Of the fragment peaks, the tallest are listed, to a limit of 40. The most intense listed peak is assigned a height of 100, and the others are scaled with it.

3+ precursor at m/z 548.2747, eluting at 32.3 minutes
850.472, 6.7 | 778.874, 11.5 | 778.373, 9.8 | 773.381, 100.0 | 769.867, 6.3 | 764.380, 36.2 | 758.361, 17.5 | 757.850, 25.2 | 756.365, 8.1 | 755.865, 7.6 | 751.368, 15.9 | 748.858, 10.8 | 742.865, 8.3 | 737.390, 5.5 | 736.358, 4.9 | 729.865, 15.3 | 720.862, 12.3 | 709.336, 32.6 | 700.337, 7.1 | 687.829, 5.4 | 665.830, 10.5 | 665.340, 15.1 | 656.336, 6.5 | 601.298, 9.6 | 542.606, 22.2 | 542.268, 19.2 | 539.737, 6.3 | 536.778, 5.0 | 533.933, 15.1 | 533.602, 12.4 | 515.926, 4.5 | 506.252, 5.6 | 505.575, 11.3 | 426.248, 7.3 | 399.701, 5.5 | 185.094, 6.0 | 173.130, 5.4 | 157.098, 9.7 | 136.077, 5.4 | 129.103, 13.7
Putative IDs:
- PSEKEQVLEFLTGK, carrying a calcium ion in place of two protons (+37.947 Da) at an undetermined site, probability 90%
Source protein: Dissimilatory sulfite reductase-asociated protein DsvD (C3Y92_18585, A0A4P6HPC2)
Position in protein: 2-15
Explained peaks:
850.472, 6.7 (none) | 778.874, 11.5 (none) | 778.373, 9.8 (none) | 773.381, 100.0 (y13++) | 769.867, 6.3 (none) | 764.380, 36.2 (y13-H2O++) | 758.361, 17.5 (none) | 757.850, 25.2 (none) | 756.365, 8.1 (none) | 755.865, 7.6 (none) | 751.368, 15.9 (none) | 748.858, 10.8 (b13++) | 742.865, 8.3 (none) | 737.390, 5.5 (none) | 736.358, 4.9 (none) | 729.865, 15.3 (y12++) | 720.862, 12.3 (y12-H2O++) | 709.336, 32.6 (none) | 700.337, 7.1 (none) | 687.829, 5.4 (none) | 665.830, 10.5 (none) | 665.340, 15.1 (y11++) | 656.336, 6.5 (y11-H2O++) | 601.298, 9.6 (y10++) | 542.606, 22.2 (prec-NH3+++) | 542.268, 19.2 (prec-H2O+++) | 539.737, 6.3 (b9++) | 536.778, 5.0 (y9++) | 533.933, 15.1 (none) | 533.602, 12.4 (none) | 515.926, 4.5 (y13+++) | 506.252, 5.6 (none) | 505.575, 11.3 (none) | 426.248, 7.3 (none) | 399.701, 5.5 (b7++) | 185.094, 6.0 (b2) | 173.130, 5.4 (none) | 157.098, 9.7 (a2) | 136.077, 5.4 (none) | 129.103, 13.7 (y1-H2O)

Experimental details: Experimental condition: material: cells; genotype: wild type; treatment: electron donor: ethanol; dose: 20 mM; medium: sulfate basal medium with cobalt and vitamin B12; time: mid-exponential phase. Proteolytic enzyme: trypsin. For these measurements the instrument was Orbitrap Exploris 480 and fragmentation was done by HCD.